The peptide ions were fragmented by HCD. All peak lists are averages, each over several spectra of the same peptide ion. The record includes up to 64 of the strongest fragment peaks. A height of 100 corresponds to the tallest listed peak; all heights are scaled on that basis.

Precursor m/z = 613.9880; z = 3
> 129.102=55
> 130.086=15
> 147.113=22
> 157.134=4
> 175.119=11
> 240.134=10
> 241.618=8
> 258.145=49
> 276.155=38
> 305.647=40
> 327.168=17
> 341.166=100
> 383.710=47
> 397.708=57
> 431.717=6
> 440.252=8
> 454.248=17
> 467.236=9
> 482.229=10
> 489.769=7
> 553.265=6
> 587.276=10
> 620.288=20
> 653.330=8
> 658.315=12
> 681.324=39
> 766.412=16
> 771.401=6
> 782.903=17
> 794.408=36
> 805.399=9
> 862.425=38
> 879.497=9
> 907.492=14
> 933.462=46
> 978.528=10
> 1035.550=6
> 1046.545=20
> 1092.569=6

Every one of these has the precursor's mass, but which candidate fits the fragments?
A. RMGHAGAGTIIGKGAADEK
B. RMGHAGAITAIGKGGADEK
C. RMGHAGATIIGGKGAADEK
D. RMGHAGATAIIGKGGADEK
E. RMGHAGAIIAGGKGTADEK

E: RMGHAGAIIAGGKGTADEK.

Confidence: high, 99%
Fragment ions:
129.102 → y1-H2O
130.086 → y1-NH3
147.113 → y1
241.618 → b4(2+)
258.145 → y2-H2O
276.155 → y2
305.647 → b6(2+)
341.166 → b7(2+)
397.708 → b8(2+)
431.717 → y9(2+)
454.248 → b9(2+)
467.236 → y10(2+)
482.229 → b4
489.769 → b10(2+)
553.265 → b5
620.288 → y6
653.330 → a7
681.324 → b7
766.412 → a8
782.903 → b17(2+)
794.408 → b8
805.399 → y8
862.425 → y9
879.497 → a9
907.492 → b9
933.462 → y10
978.528 → b10
1035.550 → b11
1046.545 → y11
1092.569 → b12